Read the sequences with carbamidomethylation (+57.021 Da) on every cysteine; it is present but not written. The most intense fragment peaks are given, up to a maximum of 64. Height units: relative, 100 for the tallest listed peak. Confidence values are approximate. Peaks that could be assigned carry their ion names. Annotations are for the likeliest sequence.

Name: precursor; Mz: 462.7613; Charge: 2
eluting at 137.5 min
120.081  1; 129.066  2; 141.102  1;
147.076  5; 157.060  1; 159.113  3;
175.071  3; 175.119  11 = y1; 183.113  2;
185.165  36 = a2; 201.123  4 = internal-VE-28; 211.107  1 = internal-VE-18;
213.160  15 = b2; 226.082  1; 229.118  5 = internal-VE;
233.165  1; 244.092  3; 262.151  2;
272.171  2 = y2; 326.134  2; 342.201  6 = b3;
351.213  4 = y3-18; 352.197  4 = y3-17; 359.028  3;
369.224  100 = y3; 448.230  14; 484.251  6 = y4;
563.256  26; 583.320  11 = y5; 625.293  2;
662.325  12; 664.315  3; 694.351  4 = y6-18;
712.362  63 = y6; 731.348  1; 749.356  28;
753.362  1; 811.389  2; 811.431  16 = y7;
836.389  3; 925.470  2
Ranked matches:
#1 IVEVDPPR [very strong, 99%]
Modified residues: none | Error: +0.4 ppm | Precursor neutral mass: 923.508 Da | Residues the ladder does not order: none

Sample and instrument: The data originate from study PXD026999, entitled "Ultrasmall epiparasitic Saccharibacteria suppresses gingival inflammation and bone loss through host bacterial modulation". Organism of origin: Schaalia odontolytica. The sample: material: cell wall; medium: brain heart infusion (BHI) broth; time: 24 h growth; extract: mutanolysin-released cell wall proteins. Enzymatic digestion was performed using trypsin. MS instrument: Orbitrap Fusion.